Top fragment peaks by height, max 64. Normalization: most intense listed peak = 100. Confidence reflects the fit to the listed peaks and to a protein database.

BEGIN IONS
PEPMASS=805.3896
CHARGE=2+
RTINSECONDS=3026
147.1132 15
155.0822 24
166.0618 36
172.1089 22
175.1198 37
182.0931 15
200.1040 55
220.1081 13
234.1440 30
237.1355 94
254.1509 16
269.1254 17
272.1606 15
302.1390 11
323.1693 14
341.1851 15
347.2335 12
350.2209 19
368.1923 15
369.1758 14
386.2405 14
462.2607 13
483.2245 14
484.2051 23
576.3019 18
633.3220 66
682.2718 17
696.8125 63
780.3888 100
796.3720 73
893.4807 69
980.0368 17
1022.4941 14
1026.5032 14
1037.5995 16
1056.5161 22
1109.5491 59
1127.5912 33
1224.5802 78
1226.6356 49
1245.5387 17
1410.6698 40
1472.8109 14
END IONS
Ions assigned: y1 (147.1132) | y2 (234.1440) | y3 (347.2335) | y4 (462.2607) | y5 (576.3019) | y6 (633.3220) | y7 (780.3888) | y8 (893.4807) | y10 (1109.5491) | y11 (1224.5802) | y13 (1410.6698) | b2 (200.1040) | b2-H2O (182.0931) | b3-H2O (269.1254) | b4-H2O (368.1923) | b4-NH3 (369.1758) | b5-H2O (483.2245) | b5-NH3 (484.2051) | b12-H2O (1245.5387) | a2 (172.1089) | parent-H2O 2+ (796.3720)
Proposed sequence: QASVDSELFGNDISK
Est. probability: 99%
Modifications: none
Formula: C68H108N18O27
Share of listed intensity explained: 57%
Bond coverage: 11 of 14
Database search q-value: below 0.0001
Species: Brucella abortus
Neutral mass: 1608.765 Da
Stretches of unproven order: Q1-A2, S3-V4, S6-E7

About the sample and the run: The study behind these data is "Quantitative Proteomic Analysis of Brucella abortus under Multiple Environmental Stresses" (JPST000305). Sample species: Brucella abortus. Conditions of this sample: strain: 104-M; material: cells. Peptides were generated by digestion with trypsin. Which instrument? Q Exactive.